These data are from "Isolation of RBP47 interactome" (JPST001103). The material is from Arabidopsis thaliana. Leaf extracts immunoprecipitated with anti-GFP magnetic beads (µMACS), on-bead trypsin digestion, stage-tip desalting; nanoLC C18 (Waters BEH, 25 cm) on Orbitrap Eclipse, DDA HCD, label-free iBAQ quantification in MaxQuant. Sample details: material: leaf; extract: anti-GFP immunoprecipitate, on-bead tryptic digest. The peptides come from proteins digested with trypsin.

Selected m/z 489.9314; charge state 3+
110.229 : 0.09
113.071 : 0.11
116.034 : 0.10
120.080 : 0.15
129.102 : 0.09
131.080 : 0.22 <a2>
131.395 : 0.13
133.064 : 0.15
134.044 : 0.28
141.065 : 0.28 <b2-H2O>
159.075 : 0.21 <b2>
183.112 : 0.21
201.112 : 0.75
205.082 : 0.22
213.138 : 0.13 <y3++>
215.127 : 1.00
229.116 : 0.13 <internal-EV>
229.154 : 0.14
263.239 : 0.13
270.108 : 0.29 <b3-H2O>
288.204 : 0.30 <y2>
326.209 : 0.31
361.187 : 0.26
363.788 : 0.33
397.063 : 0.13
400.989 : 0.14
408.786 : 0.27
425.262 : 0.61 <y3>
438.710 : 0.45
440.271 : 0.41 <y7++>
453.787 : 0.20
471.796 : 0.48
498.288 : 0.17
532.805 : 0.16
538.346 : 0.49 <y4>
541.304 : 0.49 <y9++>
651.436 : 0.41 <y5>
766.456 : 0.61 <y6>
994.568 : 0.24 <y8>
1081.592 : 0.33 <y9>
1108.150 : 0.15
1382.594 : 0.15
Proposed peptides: {"GTEVSDLDLLHIR": "99%"}
Mods: none
Mass error: -0.4 ppm
Share of listed intensity explained: 43%
Bond coverage: 9 of 12
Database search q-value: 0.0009
Precursor neutral mass: 1466.772 Da
Termini: one end was not made by the enzyme